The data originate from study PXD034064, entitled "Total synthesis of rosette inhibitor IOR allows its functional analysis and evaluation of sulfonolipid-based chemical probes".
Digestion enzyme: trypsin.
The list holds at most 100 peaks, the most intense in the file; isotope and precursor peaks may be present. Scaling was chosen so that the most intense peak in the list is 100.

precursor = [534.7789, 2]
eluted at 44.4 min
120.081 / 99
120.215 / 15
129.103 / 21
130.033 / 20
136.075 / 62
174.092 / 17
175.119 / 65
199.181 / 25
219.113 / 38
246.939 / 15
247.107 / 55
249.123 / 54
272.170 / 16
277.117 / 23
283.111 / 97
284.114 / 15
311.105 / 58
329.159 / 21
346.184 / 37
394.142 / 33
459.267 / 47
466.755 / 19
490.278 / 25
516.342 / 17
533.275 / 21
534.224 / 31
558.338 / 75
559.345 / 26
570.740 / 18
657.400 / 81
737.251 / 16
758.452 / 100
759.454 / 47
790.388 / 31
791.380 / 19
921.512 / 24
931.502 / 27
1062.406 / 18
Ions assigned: 175.12 is y1 +R, 346.18 is y3 +GN, 459.27 is y4 +I, 558.34 is y5 +V, 657.40 is y6 +V, 758.45 is y7 +T, 921.51 is y8 +Y, 311.11 is b2 +M[Oxidation]Y, 329.16 is y3-NH3, 247.11 is b2-CH4SO, 394.14 is b3-H2O, 283.11 is a2, 136.08 is imm. Y, 284.11 is a2 iso1, 559.35 is y5 iso1, 759.45 is y7 iso1
Call: M[Oxidation]YTVVIGNR [secure]
Modified residues: oxidation on M1
Formula: C46H77N13O14S
Calculated monoisotopic mass: 1067.5434 Da
Share of listed intensity explained: 59%
Bond coverage: 7 of 8
Source protein: VWFA domain-containing protein (PTSG_10910, F2URC9)
Location: 3656-3664
Protein's organism: Salpingoeca rosetta
Neutral mass: 1067.543 Da
Residues the ladder does not order: G7-N8